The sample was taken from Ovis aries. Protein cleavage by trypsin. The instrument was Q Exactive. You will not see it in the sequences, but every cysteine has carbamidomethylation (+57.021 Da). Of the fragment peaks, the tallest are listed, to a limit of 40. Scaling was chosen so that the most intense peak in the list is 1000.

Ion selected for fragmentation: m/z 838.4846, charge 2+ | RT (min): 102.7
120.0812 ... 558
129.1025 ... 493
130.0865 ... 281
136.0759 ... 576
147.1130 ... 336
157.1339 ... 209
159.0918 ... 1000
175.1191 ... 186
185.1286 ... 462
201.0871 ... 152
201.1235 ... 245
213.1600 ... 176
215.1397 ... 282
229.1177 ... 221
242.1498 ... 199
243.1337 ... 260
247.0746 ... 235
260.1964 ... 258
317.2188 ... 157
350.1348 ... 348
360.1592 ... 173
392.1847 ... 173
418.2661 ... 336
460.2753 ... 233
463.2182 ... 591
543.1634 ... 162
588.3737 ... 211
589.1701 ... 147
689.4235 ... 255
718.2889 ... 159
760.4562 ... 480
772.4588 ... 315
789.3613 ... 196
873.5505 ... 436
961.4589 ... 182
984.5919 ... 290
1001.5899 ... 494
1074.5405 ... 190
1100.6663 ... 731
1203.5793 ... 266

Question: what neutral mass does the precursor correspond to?
Mass (neutral) 1674.955 Da, computed as (m/z − 1.00728) × 2.

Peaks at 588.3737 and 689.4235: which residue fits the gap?
The gap is 101.0498, which matches threonine (T), residue mass 101.0477.

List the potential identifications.
LAYDIVQLATGLTGIK
Posterior probability: 99%

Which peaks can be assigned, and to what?
129.10 = y1-H2O, 130.09 = y1-NH3, 136.08 = immonium Y, 147.11 = y1, 157.13 = a2, 185.13 = b2, 201.12 = internal DI-CO, 213.16 = internal IV, 215.14 = internal LT, 229.12 = internal DI, 242.15 = internal QL, 260.20 = y2, 317.22 = y3, 350.13 = internal AYD, 392.18 = internal YDI, 418.27 = y4, 463.22 = b4, 588.37 = y6, 689.42 = y7, 760.46 = y8, 873.55 = y9, 1001.59 = y10, 1100.67 = y11
Likely also present: DMLLELEEQLAESR (2+, m/z 838.41): 175.12 = y1, 247.07 = b2, 360.16 = b3, 961.46 = y8, 1074.54 = y9, 1203.58 = y10